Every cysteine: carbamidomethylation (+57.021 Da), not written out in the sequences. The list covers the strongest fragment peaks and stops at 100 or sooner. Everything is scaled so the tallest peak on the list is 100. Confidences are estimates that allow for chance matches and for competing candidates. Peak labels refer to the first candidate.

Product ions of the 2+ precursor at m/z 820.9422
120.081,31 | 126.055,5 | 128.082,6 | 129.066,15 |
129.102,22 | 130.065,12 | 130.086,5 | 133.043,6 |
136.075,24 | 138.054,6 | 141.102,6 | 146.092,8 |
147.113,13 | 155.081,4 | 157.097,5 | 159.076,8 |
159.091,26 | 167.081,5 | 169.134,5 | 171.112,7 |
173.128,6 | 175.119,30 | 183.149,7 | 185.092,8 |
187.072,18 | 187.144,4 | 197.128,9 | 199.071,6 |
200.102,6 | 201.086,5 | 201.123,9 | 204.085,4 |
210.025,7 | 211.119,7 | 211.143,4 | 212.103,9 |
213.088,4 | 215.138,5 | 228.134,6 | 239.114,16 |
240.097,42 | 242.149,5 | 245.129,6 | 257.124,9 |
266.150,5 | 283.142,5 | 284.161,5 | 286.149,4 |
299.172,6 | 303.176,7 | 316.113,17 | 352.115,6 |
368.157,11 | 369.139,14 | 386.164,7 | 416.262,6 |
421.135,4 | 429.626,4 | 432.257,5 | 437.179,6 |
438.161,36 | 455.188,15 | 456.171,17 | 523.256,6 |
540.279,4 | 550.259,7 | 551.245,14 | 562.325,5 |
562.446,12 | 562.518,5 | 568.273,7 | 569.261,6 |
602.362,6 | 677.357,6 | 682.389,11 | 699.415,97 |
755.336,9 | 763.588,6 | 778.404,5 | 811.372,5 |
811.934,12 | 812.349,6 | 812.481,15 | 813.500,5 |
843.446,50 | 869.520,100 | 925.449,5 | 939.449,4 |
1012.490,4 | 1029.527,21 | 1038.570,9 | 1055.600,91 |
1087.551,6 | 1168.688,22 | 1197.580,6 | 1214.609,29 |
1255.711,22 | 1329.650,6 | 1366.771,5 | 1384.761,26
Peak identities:
| m/z | ion |
|---|---|
| 157.097 | int. PS-CO |
| 159.091 | immonium W |
| 167.081 | int. PS-H2O |
| 171.112 | int. GL |
| 173.128 | int. SL-CO |
| 175.119 | y1 |
| 183.149 | int. LP-CO |
| 185.092 | int. PS |
| 201.123 | int. SL |
| 211.143 | int. LP |
| 239.114 | b2-H2O |
| 240.097 | b2-NH3 |
| 242.149 | int. IQ |
| 257.124 | b2 |
| 266.150 | int. PSV-H2O |
| 284.161 | int. PSV |
| 286.149 | y2-NH3 |
| 303.176 | y2 |
| 368.157 | b3-H2O |
| 369.139 | b3-NH3 |
| 386.164 | b3 |
| 416.262 | y3 |
| 455.188 | b4-H2O |
| 456.171 | b4-NH3 |
| 568.273 | b5-H2O |
| 569.261 | b5-NH3 |
| 602.362 | y5 |
| 682.389 | y6-NH3 |
| 699.415 | y6 |
| 755.336 | b6-NH3 |
| 811.372 | b7-H2O |
| 811.934 | parent-H2O++ |
| 812.349 | b7-NH3 |
| 869.520 | y8 |
| 925.449 | b8-NH3 |
| 1038.570 | y9-NH3 |
| 1055.600 | y9 |
| 1168.688 | y10 |
| 1255.711 | y11 |
| 1384.761 | y12 |
Call: QQESLWGLPSVIQR (0.99)
Mods: none
Formula: C73H117N21O22
Error: +1.0 ppm
Bond coverage: 10 of 13
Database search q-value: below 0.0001
Precursor neutral mass: 1639.870 Da
Order not fixed by the main ion series: G7-L8, S10-V11
Further peaks fit a co-eluting peptide: DAEIGQWPWQGSLR (2+, m/z 821.90): b2 187.072, b3 316.113, y4 432.257, y7 843.446, y8 1029.527, y10 1214.609

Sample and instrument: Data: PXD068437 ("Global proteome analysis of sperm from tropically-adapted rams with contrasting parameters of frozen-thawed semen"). Sample organism: Ovis aries. The digest was prepared with trypsin. The instrument was Q Exactive Plus.